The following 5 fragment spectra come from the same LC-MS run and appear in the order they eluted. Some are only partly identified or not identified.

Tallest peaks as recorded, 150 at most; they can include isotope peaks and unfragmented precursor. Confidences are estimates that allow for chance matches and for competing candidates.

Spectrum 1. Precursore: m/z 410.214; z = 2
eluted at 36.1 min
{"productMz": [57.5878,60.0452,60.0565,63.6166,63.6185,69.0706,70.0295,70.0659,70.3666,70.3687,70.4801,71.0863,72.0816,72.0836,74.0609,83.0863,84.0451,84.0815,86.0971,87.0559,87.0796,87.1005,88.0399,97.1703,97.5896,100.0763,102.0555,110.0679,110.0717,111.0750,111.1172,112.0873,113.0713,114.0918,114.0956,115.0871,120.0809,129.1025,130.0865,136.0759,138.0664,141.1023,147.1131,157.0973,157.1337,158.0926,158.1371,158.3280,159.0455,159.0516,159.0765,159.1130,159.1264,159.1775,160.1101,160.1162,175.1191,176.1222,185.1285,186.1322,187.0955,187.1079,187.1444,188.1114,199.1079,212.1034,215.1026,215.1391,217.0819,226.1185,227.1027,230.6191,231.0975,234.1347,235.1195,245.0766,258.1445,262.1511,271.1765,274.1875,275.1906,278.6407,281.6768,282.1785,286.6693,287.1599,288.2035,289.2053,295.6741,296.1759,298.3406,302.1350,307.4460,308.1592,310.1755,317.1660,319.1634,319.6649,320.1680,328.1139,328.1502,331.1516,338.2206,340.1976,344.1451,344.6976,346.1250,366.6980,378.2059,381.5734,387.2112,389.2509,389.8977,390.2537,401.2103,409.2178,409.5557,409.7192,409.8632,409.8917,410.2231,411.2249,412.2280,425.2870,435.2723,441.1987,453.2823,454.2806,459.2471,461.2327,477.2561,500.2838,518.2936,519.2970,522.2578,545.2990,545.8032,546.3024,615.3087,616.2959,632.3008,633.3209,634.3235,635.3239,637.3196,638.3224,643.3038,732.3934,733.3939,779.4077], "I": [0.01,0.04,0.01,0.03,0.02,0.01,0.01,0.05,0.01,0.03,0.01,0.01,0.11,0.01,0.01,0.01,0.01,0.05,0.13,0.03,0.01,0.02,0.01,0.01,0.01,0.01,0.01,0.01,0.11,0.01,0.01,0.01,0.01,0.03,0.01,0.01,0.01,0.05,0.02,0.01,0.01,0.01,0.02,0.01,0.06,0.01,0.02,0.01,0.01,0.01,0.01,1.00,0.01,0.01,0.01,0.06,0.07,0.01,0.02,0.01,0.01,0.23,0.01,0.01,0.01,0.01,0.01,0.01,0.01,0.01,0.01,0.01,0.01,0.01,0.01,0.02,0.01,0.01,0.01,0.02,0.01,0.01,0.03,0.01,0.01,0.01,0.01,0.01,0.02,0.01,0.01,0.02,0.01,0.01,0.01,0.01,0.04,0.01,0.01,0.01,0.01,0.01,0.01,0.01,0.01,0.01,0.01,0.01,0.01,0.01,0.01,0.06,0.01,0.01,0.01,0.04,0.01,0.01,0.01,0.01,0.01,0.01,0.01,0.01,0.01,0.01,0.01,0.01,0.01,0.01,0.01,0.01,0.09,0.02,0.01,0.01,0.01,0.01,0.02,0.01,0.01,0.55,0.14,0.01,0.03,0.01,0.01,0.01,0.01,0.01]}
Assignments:
175.1191,y_1
288.2035,y_2
389.2509,y_3
518.2936,y_4
633.3209,y_5
317.1660,y_5(2+)
732.3934,y_6
366.6980,y_6(2+)
187.1079,b_2
302.1350,b_3
158.0926,y_1-NH3
271.1765,y_2-NH3
500.2838,y_4-H2O
615.3087,y_5-H2O
616.2959,y_5-NH3
308.1592,y_5-H2O(2+)
60.0452,a_1
159.1130,a_2
401.2103,precursor-H2O(2+)
187.1444,internal-TI-CO
215.1026,internal-VD
215.1391,internal-TI
217.0819,internal-DE-CO
231.0975,internal-ET
245.0766,internal-DE
328.1139,internal-DET-H2O
344.1451,internal-VDE
346.1250,internal-DET
72.0816,imm(V)
74.0609,imm(T)
84.0451,imm(E-H2O)
86.0971,imm(L/I)
88.0399,imm(D)
102.0555,imm(E)
112.0873,imm(R-NH3)
87.1005,imm(L/I) 13C
176.1222,y_1 13C
188.1114,b_2 13C
289.2053,y_2 13C
390.2537,y_3 13C
519.2970,y_4 13C
634.3235,y_5 13C
635.3239,y_5 13C2
733.3939,y_6 13C
Match: SVDETIR - fairly high
Molecular formula: C33H58N10O14 | Source protein: thioredoxin-dependent peroxiredoxin (Prx4, Q9V3Q4) | Stretches of unproven order: none

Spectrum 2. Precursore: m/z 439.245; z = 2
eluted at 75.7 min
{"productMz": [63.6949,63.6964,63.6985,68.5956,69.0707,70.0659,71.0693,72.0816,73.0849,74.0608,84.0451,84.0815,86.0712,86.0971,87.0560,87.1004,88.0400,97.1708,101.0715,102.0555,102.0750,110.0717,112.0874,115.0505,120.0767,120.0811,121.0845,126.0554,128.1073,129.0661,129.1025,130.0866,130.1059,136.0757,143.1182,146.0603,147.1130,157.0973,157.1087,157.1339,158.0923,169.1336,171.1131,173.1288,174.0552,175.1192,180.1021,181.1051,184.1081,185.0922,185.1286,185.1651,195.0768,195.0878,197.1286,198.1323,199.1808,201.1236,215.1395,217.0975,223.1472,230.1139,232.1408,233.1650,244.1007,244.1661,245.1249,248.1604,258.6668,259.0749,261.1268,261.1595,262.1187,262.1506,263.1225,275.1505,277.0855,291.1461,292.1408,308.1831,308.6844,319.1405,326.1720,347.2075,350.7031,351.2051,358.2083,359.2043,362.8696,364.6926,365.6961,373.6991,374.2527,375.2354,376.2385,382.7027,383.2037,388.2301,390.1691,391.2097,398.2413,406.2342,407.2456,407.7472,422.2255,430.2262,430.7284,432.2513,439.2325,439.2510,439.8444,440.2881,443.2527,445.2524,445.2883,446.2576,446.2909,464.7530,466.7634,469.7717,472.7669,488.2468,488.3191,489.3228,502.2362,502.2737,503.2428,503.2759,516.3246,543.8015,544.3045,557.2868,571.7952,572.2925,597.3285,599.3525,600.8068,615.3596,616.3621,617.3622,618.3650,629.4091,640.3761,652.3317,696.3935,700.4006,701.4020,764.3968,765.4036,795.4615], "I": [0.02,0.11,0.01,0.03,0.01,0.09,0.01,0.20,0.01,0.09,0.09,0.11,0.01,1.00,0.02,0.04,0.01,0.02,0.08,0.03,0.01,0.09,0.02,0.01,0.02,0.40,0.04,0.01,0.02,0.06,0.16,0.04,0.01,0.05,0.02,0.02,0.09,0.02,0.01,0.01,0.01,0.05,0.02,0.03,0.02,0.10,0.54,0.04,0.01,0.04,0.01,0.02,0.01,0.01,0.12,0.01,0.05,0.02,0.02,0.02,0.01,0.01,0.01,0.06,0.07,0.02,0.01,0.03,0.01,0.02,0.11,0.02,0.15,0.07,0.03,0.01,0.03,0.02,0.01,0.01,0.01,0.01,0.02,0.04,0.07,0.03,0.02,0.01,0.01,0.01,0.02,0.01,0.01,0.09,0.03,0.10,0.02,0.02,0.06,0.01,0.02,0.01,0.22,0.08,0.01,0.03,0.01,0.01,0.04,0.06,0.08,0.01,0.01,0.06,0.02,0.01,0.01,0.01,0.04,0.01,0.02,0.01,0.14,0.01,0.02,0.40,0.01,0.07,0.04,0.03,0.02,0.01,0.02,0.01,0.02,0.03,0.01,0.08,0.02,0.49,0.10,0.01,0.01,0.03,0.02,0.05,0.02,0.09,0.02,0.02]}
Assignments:
175.1192,y_1
262.1506,y_2
375.2354,y_3
488.3191,y_4
617.3622,y_5
764.3968,y_6
382.7027,y_6(2+)
261.1268,b_2
390.1691,b_3
157.1087,y_1-H2O
158.0923,y_1-NH3
245.1249,y_2-NH3
358.2083,y_3-NH3
599.3525,y_5-H2O
700.4006,y_6-CH4SO
350.7031,y_6-CH4SO(2+)
373.6991,y_6-H2O(2+)
197.1286,b_2-CH4SO
326.1720,b_3-CH4SO
407.2456,precursor-CH4SO(2+)
443.2527,internal-EILS
84.0451,imm(E-H2O)
86.0971,imm(L/I)
102.0555,imm(E)
112.0874,imm(R-NH3)
87.1004,imm(L/I) 13C
198.1323,b_2-CH4SO 13C
351.2051,y_6-CH4SO(2+) 13C
376.2385,y_3 13C
383.2037,y_6(2+) 13C
407.7472,precursor-CH4SO(2+) 13C
489.3228,y_4 13C
618.3650,y_5 13C
701.4020,y_6-CH4SO 13C
765.4036,y_6 13C
Match: LM[Oxidation]EILSR - high
Molecular formula: C37H68N10O12S | Stretches of unproven order: none

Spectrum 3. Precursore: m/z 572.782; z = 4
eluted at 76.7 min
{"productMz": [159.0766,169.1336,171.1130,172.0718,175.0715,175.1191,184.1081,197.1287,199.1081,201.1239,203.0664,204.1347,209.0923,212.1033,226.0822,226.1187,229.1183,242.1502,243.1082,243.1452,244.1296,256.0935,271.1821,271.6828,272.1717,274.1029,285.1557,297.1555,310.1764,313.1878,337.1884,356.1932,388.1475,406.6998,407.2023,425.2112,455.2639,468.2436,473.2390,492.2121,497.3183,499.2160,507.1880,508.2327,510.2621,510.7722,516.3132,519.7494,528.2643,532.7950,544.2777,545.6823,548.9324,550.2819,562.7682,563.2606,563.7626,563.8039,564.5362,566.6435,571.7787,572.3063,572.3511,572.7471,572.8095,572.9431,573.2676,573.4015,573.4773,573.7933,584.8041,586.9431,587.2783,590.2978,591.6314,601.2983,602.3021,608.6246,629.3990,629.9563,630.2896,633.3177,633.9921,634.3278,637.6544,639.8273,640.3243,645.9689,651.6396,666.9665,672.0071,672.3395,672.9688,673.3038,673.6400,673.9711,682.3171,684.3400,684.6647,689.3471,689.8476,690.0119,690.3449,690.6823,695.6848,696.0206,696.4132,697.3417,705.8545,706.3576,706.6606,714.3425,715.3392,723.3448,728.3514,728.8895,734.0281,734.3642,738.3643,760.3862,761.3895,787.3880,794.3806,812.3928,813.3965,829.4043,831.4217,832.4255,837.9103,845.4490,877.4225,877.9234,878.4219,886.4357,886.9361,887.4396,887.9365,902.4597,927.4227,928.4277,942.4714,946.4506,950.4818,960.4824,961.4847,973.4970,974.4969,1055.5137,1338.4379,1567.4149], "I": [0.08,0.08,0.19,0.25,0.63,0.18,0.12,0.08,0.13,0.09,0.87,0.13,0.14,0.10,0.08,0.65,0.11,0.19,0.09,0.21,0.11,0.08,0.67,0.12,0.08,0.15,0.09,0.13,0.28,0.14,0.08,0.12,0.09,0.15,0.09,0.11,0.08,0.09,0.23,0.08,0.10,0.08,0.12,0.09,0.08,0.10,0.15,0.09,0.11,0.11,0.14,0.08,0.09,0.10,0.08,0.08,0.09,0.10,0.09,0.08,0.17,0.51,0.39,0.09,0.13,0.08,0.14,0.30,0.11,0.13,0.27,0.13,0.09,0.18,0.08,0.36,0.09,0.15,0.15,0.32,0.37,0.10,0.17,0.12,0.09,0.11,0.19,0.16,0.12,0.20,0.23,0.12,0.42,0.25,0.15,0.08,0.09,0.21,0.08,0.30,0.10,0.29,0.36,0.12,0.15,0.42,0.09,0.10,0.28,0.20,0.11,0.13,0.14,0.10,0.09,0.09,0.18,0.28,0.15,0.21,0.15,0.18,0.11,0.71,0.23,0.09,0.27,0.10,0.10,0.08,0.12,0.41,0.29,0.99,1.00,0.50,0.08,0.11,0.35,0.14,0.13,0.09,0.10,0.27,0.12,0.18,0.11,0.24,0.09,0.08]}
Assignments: nothing assigned
Match: no peptide assigned

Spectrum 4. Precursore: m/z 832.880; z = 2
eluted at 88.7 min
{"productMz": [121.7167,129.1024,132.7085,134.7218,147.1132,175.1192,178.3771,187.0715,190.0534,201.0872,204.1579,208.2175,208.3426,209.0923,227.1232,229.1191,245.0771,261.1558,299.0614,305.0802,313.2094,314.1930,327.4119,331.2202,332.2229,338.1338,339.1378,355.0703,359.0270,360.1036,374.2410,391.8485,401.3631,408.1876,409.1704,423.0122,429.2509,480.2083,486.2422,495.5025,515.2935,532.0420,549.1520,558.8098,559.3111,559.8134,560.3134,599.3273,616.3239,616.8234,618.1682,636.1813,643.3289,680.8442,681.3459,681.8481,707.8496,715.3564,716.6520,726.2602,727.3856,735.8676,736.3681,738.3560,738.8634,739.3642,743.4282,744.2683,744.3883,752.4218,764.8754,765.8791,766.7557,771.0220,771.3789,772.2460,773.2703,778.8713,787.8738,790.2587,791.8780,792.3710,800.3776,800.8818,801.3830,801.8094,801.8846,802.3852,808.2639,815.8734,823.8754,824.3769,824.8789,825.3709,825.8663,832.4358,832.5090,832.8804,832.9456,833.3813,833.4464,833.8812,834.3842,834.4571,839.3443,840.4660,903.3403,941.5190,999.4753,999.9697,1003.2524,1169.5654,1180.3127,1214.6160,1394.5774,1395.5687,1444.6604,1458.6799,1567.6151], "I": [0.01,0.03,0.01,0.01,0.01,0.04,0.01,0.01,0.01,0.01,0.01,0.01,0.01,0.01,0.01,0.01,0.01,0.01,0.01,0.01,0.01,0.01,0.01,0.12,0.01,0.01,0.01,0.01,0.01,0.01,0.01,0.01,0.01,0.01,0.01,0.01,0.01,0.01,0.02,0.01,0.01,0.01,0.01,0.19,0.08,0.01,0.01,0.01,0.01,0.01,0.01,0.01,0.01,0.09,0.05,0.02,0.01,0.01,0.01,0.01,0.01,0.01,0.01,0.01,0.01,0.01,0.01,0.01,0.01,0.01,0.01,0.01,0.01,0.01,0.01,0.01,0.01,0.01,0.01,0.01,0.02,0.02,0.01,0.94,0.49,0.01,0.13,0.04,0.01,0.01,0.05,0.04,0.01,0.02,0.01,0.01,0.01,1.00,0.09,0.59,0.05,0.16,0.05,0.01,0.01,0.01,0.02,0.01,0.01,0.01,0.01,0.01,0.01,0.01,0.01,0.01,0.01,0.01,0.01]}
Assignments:
175.1192,y_1
331.2202,y_2
429.2509,y_7(2+)
515.2935,y_9(2+)
558.8098,y_10(2+)
616.3239,y_11(2+)
680.8442,y_12(2+)
738.3560,y_13(2+)
190.0534,b_1
305.0802,b_2
549.1520,b_4
636.1813,b_5
808.2639,b_7
313.2094,y_2-H2O
314.1930,y_2-NH3
486.2422,y_4-NH3
599.3273,y_5-NH3
727.3856,y_6-NH3
840.4660,y_7-NH3
941.5190,y_8-NH3
1214.6160,y_11-NH3
1458.6799,y_13-NH3
618.1682,b_5-H2O
744.2683,b_7-CH4SO
790.2587,b_7-H2O
903.3403,b_8-H2O
800.8818,precursor-CH4SO(2+)
823.8754,precursor-H2O(2+)
832.8804,precursor(2+)
360.1036,internal-DED
332.2229,y_2 13C
559.3111,y_10(2+) 13C
559.8134,y_10(2+) 13C2
560.3134,y_10(2+) 13C3
616.8234,y_11(2+) 13C
681.3459,y_12(2+) 13C
681.8481,y_12(2+) 13C2
738.8634,y_13(2+) 13C
739.3642,y_13(2+) 13C2
801.3830,precursor-CH4SO(2+) 13C
801.8846,precursor-CH4SO(2+) 13C2
802.3852,precursor-CH4SO(2+) 13C3
824.3769,precursor-H2O(2+) 13C
824.8789,precursor-H2O(2+) 13C2
833.3813,precursor(2+) 13C
833.8812,precursor(2+) 13C2
834.3842,precursor(2+) 13C3
Match: [Acetyl]-M[Oxidation]DEDSATIQLGDRR - fairly high
Molecular formula: C65H109N21O28S | Source protein: Zinc finger matrin-type protein CG9776 (CG9776, Q9V468) | Stretches of unproven order: A6-T7, I8-D12

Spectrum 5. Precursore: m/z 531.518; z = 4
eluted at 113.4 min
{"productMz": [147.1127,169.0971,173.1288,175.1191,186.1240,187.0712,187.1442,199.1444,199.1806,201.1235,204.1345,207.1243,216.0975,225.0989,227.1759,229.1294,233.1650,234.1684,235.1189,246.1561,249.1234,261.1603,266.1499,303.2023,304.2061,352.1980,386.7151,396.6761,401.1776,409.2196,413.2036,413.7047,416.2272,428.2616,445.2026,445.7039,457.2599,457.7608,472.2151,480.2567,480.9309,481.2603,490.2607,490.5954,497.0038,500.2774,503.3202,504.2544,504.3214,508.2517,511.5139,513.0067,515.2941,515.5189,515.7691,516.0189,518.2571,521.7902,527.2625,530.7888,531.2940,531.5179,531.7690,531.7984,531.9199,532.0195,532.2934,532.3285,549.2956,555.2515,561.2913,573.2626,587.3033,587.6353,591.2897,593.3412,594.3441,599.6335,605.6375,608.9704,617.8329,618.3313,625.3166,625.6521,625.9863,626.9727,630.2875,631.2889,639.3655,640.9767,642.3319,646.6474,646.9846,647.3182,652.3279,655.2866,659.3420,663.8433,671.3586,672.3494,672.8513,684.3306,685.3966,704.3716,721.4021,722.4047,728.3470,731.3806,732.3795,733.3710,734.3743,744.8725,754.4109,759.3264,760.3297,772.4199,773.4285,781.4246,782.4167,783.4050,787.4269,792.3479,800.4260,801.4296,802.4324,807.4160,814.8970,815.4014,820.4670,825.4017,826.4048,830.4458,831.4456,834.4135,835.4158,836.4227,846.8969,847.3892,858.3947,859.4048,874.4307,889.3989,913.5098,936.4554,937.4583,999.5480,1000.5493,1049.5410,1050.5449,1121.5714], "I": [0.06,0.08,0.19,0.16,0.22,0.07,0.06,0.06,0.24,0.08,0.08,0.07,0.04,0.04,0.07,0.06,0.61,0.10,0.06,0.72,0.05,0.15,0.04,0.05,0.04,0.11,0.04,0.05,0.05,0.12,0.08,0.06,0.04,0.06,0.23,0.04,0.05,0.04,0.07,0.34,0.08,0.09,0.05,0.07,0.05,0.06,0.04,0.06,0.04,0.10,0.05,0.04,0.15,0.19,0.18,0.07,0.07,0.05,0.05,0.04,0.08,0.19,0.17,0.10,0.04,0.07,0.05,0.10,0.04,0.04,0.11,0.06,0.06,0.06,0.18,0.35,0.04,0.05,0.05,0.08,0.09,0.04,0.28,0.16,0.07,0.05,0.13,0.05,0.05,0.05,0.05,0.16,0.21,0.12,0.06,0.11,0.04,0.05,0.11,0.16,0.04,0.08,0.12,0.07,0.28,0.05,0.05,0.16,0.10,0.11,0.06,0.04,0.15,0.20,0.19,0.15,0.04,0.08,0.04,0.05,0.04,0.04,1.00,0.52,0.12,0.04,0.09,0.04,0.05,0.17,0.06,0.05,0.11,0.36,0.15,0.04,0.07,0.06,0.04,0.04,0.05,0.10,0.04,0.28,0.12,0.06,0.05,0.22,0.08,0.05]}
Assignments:
175.1191,y_1
246.1561,y_2
508.2517,y_4
655.2866,y_5
792.3479,y_6
396.6761,y_6(2+)
889.3989,y_7
445.2026,y_7(2+)
646.6474,y_15(3+)
186.1240,b_2
1121.5714,b_9
561.2913,b_9(2+)
617.8329,b_10(2+)
490.2607,b_12(3+)
229.1294,y_2-NH3
591.2897,y_5-CH4SO
728.3470,y_6-CH4SO
825.4017,y_7-CH4SO
413.2036,y_7-CH4SO(2+)
169.0971,b_2-NH3
515.5189,precursor-CH4SO(4+)
527.2625,precursor-NH3(4+)
531.5179,precursor(4+)
413.7047,y_7-CH4SO(2+) 13C
445.7039,y_7(2+) 13C
490.5954,b_12(3+) 13C
515.7691,precursor-CH4SO(4+) 13C
516.0189,precursor-CH4SO(4+) 13C2
531.7690,precursor(4+) 13C
532.0195,precursor(4+) 13C2
618.3313,b_10(2+) 13C
646.9846,y_15(3+) 13C
647.3182,y_15(3+) 13C2
826.4048,y_7-CH4SO 13C
Match: GKNYRPLYEIPHM[Oxidation]FDAR - high
Molecular formula: C96H143N27O26S | Source protein: Staphylococcal nuclease domain-containing protein 1 (Tudor-SN, Q9W0S7) | Stretches of unproven order: G1-K2, N3-E9, F14-D15
Likely also present: LSNKDITVQIAYAR (3+), giving b_2 201.1235, y_3 409.2196, y_4 480.2567, y_5 593.3412, y_6 721.4021, b_7 772.4199, y_7 820.4670, b_9 999.5480

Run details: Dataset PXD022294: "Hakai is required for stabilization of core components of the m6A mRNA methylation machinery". The sample comes from Drosophila melanogaster. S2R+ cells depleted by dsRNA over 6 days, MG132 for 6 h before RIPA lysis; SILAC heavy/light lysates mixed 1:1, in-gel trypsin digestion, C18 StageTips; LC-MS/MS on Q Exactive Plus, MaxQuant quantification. Sample conditions: strain: S2R+; material: cells; genotype: control knockdown (lacZ dsRNA). Digestion protease: trypsin. Acquired on Q Exactive Plus with HCD.